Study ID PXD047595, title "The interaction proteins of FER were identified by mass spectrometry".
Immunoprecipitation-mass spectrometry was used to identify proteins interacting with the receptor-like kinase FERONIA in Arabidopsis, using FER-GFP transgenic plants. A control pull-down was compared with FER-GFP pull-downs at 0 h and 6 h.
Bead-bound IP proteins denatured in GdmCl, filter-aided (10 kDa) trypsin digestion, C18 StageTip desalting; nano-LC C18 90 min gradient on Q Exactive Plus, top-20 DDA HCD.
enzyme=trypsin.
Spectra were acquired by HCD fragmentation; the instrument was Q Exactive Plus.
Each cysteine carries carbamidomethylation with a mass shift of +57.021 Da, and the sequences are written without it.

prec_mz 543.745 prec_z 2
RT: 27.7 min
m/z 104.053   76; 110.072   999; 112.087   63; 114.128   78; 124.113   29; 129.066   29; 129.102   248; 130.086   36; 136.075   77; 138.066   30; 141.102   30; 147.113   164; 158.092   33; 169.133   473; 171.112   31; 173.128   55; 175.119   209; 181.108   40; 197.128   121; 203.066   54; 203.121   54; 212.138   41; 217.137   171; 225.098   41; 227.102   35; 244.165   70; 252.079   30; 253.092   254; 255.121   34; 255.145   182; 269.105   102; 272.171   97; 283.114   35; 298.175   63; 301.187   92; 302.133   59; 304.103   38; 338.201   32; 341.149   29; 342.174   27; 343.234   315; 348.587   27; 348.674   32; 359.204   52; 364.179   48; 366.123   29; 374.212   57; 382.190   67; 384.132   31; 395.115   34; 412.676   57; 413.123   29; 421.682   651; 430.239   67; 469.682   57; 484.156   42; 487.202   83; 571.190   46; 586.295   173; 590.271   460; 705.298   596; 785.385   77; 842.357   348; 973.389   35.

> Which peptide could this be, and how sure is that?
* LMHDCASPR (almost certain)

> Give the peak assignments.
104.053: imm. M
110.072: imm. H
112.087: imm. R-17
158.092: y1-17
175.119: y1
217.137: a2
225.098: internal-HD-28
253.092: internal-HD
255.145: y2-17
269.105: internal-MH
272.171: y2
342.174: y3-17
359.204: y3
364.179: b3-18
382.190: b3
384.132: internal-MHD
412.676: y7-18(2+)
413.123: internal-HDC
421.682: y7(2+)
430.239: y4
487.202: y8(2+)
590.271: y5
705.298: y6
842.357: y7
973.389: y8